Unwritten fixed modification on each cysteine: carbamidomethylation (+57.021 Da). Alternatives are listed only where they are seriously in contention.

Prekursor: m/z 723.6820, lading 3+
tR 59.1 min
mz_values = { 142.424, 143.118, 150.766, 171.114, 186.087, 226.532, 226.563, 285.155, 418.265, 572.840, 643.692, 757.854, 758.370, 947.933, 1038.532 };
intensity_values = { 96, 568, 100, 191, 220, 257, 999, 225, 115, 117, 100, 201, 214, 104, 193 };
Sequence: AVNAGQNPTMM[+15.9949]DVYKDASLK (weak, 45%) or AVNAGQNPTM[+15.9949]MDVYKDASLK (weak, 45%)
Organism: Fervidobacterium gondwanense
Assigned peaks for the first candidate: 418.265 (y4); 1038.532 (y9); 757.854 (y13(2+)); 171.114 (b2); 285.155 (b3); 143.118 (a2); 186.087 (internal-NA)

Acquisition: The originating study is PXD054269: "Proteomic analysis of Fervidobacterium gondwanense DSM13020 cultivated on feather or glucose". Sample source (organism): Fervidobacterium gondwanense DSM 13020. Conditions of this sample: strain: DSM 13020; genome: CP126501. The digest was prepared with trypsin. Instrument for these spectra: Orbitrap Exploris 480.